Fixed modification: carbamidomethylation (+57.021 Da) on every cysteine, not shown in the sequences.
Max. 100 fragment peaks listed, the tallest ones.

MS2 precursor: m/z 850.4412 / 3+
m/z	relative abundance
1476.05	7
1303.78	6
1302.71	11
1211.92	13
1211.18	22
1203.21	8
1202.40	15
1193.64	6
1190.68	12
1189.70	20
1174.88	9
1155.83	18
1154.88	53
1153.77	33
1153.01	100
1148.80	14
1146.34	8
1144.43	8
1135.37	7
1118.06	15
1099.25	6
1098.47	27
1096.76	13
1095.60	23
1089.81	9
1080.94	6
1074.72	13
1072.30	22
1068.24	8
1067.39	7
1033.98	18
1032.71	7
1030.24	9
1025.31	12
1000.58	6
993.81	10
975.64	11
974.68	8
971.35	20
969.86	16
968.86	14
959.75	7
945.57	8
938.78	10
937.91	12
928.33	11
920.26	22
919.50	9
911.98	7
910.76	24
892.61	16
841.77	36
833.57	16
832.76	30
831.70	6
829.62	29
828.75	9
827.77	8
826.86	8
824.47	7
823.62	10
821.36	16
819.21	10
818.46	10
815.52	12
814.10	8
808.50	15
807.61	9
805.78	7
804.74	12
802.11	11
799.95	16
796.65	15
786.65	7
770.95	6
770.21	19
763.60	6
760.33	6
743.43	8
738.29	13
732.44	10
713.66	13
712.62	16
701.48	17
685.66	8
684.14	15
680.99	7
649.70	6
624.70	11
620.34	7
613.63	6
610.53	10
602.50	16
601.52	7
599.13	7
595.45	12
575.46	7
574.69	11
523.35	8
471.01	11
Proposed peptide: KLIEEVHPSDVIDDDNKLQDVK
Assignment confidence: confident, 99%
Other possibilities: none in contention
PTMs: none | Molecular formula: C110H181N29O40 | Explained intensity: 32% | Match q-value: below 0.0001 | Protein match: DUF1027 domain-containing protein (NWMN_0797, A0A0H3K7Q7) | Observed mass: 2548.302 Da
Peak annotations: 602.50 (y5), 959.75 (y8), 1074.72 (y9), 1189.70 (y10), 1302.71 (y11), 701.48 (y12^2+), 919.50 (y16^2+), 1098.47 (y19^2+), 1154.88 (y20^2+), 1211.18 (y21^2+), 1148.80 (b10), 624.70 (b11^2+), 680.99 (b12^2+), 1476.05 (b13), 974.68 (b17^2+), 1153.01 (b20^2+), 831.70 (b7-H2O), 595.45 (b5-H2O or y10^2+), 712.62 (b6 or y6-H2O), 910.76 (b16^2+ or y16-H2O^2+), 1202.40 (b21^2+ or y21-H2O^2+), 1190.68 (y10 13C), 1303.78 (y11 13C)

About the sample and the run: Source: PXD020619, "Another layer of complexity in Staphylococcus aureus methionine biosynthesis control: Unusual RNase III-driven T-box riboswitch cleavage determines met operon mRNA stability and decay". Sampled organism(s): Staphylococcus aureus subsp. aureus str. Newman. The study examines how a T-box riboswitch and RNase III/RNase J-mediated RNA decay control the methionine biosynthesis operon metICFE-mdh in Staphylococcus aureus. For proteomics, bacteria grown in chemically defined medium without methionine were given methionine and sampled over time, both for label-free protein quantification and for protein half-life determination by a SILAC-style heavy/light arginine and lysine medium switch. The sample: strain: Newman; material: cells; medium: chemically defined medium without methionine; treatment: methionine addition after methionine deprivation; dose: 10 mM methionine; time: 60 min after methionine addition; method: Orbitrap Elite, label-free. The protease used was trypsin. How were the ions fragmented? By CID. The fragment scans are low resolution (about ±0.5 m/z).